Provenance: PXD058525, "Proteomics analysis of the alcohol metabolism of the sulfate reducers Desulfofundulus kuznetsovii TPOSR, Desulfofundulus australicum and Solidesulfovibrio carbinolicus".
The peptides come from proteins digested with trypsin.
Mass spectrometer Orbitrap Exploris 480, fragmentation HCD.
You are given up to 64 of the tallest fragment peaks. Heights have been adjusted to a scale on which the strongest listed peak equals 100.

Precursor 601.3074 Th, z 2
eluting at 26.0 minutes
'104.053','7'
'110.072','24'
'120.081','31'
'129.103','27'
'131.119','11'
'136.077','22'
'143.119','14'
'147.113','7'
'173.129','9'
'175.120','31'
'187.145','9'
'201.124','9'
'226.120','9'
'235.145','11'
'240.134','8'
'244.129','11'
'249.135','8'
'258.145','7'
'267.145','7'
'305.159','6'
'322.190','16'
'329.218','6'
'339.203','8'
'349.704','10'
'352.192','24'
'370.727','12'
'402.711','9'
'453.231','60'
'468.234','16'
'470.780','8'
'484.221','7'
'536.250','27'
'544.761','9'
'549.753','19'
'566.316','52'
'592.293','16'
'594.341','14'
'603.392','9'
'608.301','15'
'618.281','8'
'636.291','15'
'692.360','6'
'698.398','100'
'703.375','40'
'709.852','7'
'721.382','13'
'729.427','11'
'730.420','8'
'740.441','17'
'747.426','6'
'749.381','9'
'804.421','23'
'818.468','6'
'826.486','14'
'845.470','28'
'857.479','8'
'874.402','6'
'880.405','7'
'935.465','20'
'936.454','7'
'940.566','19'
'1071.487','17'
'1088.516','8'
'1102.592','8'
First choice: LH(+15.99)MTHIMFR
Chance of being right: 0.98
Formula: C53H84N16O12S2; Calculated mass: 1200.5896 Da; Error: +8.8 ppm; Explained intensity: 50%; Bonds covered: 8 of 8; Neutral mass: 1200.600 Da
Assigned peaks:
y3 453.231
y4 566.316
y5 703.375
y1 175.120
imm F 120.081
y8-NH3^2 536.250
imm H 110.072
y5^2 352.192
y6 804.421
y7 935.465
y8-NH3 1071.487
y2 322.190
y7^2 468.234
p-H2O^2 592.293
a5 608.301
b5 636.291
a6 721.382
b6 749.381
y6^2 402.711
y8^2 544.761
b2-H2O 249.135
b5-H2O 618.281
y8 1088.516
imm M 104.053
b2 267.145
y2-NH3 305.159